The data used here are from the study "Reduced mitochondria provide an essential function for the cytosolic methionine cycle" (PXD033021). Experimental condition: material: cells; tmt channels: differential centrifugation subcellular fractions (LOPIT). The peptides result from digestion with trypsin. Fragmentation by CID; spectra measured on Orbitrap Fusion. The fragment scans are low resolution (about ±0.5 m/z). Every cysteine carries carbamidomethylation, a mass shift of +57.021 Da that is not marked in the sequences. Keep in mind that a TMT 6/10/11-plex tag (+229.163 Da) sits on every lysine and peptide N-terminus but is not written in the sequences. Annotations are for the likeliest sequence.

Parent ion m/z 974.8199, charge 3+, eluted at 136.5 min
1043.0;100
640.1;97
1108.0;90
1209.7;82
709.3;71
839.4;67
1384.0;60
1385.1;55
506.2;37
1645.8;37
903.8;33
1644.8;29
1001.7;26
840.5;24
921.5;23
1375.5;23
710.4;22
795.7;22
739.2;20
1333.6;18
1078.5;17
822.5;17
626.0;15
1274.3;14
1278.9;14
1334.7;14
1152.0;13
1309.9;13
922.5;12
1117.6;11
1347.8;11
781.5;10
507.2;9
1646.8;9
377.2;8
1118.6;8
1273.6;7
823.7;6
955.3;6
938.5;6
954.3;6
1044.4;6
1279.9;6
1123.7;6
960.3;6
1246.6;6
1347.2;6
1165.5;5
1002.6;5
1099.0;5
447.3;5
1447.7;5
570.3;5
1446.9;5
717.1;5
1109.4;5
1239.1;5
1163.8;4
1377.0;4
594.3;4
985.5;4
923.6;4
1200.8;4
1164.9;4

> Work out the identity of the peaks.
y3 = 377.2, y4 = 506.2, y7 = 839.4, y8 = 954.3, y9 = 1117.6, y10 = 1246.6, y11 = 1333.6, y12 = 1446.9, y14 = 1644.8, y15++ = 1001.7, y17++ = 1108.0, b2 = 447.3, b3 = 594.3, b4 = 709.3, b5 = 822.5, b6 = 921.5, b7 = 1278.9, b7++ = 640.1, b10++ = 795.7, b12++ = 903.8, b14++ = 1043.0, b15++ = 1078.5, b16++ = 1152.0, b18++ = 1273.6, a8 = 1347.8, y4 13C = 507.2, b4 13C = 710.4, b5 13C = 823.7, y7 13C = 840.5, b6 13C = 922.5, y9 13C = 1118.6, b7 13C = 1279.9, y11 13C = 1334.7, y12 13C = 1447.7, y14 13C = 1645.8

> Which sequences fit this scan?
GCFDLVKPTLSEYDAFDEAMR (very high, 99%)

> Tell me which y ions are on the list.
y3, y4, y7, y8, y9, y10, y11, y12, y14, y15 and y17.

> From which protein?
dihydropyrimidine dehydrogenase (NADP(+)) (PAPYR_7651, A0ABQ8UI72), residues 57 to 77.